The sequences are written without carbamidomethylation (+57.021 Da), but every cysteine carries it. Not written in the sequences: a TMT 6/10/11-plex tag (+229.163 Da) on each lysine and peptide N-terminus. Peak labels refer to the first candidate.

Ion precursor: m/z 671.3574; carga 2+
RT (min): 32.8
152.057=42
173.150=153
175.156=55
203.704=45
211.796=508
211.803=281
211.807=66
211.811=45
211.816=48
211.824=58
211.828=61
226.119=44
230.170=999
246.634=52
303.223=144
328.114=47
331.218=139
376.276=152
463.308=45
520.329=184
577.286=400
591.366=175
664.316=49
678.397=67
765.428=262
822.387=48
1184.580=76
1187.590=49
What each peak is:
y1: 376.276
y2: 463.308
y3: 520.329
y4: 591.366
y5: 678.397
y6: 765.428
b1: 331.218
b3: 577.286
b4: 664.316
b6: 822.387
a1: 303.223
intact tag: 230.170
Plausible peptides:
1. TMDSSAGSK: 99%
Modifications: only the fixed ones; Calculated monoisotopic mass: 1340.7012 Da; Bond coverage: 7 of 8; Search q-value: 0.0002

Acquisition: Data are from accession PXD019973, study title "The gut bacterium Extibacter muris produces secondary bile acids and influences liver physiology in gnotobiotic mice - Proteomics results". Source organism: Mus musculus. Conditions of this sample: material: liver. The sample was digested using trypsin. What were the spectra measured on? Q Exactive HF.